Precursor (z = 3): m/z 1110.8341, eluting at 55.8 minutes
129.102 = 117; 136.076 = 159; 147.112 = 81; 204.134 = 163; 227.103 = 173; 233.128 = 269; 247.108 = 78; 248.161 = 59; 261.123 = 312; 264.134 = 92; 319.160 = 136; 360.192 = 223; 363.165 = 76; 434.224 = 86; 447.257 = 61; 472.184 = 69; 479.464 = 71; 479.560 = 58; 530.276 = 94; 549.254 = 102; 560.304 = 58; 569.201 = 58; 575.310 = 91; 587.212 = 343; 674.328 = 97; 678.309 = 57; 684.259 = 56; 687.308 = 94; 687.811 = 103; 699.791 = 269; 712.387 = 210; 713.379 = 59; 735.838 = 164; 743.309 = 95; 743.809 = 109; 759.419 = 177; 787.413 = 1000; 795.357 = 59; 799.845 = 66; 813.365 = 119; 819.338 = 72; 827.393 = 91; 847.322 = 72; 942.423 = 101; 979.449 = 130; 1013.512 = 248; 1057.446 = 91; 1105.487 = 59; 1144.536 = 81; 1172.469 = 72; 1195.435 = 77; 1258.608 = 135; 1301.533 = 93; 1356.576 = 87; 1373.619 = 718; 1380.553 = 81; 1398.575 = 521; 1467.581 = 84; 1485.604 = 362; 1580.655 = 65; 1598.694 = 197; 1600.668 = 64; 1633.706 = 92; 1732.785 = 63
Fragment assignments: 147.112: y1, 204.134: y2, 319.160: y3, 447.257: y4, 575.310: y5, 712.387: y6, 827.393: y7, 942.423: y8, 1057.446: y9, 1172.469: y10, 1301.533: y11, 1398.575: y12, 699.791: y12++, 1485.604: y13, 743.309: y13++, 1598.694: y14, 799.845: y14++, 979.449: y17++, 530.276: b4, 674.328: b6, 787.413: b7, 1013.512: b9, 1144.536: b10, 1258.608: b11, 1373.619: b12, 687.308: b12++, 735.838: b13++, 1633.706: b14, 1732.785: b15, 129.102: y1-H2O, 1380.553: y12-H2O, 1467.581: y13-H2O, 1580.655: y14-H2O, 434.224: b8-NH3++, 1356.576: b12-NH3, 678.309: b12-H2O++, 759.419: a7, 227.103: int. PE, 233.128: int. PY-CO, 261.123: int. PY, 360.192: int. PYV, 472.184: int. PEMN, 560.304: int. PYVLS, 587.212: int. PEMND, 136.076: imm. Y, 687.811: b12++ isotope, 743.809: y13++ isotope
Sequence: RMLESGLPEMNDPYVLSPEDDDDHQKDGK - 0.99
Modified residues: none
Formula: C139H216N38O53S2
Error: -0.3 ppm
Intensity explained: 87%
Cleavages seen: 23 of 28
Protein match: Zinc finger protein 384 (ZNF384, Q8TF68)
Location: 198-226
Taxon: Homo sapiens
Measured neutral mass: 3329.480 Da
Order not fixed by the main ion series: R1-E4, S5-G6, P8-E9

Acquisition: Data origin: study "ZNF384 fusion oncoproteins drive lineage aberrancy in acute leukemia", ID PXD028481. The analysed material came from Homo sapiens. Digestion enzyme: trypsin. The instrument was Q Exactive, and the fragmentation method was HCD.